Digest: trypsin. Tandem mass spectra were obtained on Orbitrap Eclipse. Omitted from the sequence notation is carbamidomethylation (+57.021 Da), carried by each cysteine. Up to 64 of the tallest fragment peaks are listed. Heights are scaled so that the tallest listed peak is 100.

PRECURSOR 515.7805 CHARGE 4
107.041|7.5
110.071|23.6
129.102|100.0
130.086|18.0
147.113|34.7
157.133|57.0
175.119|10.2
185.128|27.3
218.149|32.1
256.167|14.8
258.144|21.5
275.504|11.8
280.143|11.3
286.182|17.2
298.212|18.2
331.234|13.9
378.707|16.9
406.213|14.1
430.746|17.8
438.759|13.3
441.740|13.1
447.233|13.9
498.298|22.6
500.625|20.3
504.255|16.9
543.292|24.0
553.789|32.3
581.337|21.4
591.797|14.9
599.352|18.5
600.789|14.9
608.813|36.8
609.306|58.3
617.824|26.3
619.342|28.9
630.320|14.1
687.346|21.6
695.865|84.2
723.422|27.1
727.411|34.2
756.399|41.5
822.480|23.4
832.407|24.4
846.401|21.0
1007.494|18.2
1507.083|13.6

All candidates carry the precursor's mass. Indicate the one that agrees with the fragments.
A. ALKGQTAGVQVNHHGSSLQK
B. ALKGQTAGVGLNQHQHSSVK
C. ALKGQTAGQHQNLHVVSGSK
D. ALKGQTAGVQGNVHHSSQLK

Selected: A, ALKGQTAGVQVNHHGSSLQK. b and y ions that find a matching peak: 13 for A, 7 for B, 7 for C and 8 for D.

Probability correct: 99%
Assigned peaks: 147.11 y1 | 619.34 y6 | 756.40 y7 | 378.71 y7++ | 447.23 y8++ | 1007.49 y9 | 504.26 y9++ | 553.79 y10++ | 617.82 y11++ | 695.87 y13++ | 185.13 b2 | 599.35 b6 | 727.41 b8 | 129.10 y1-H2O | 130.09 y1-NH3 | 258.14 y2-NH3 | 608.81 y11-H2O++ | 609.31 y11-NH3++ | 687.35 y13-NH3++ | 581.34 b6-H2O | 157.13 a2 | 110.07 imm(H)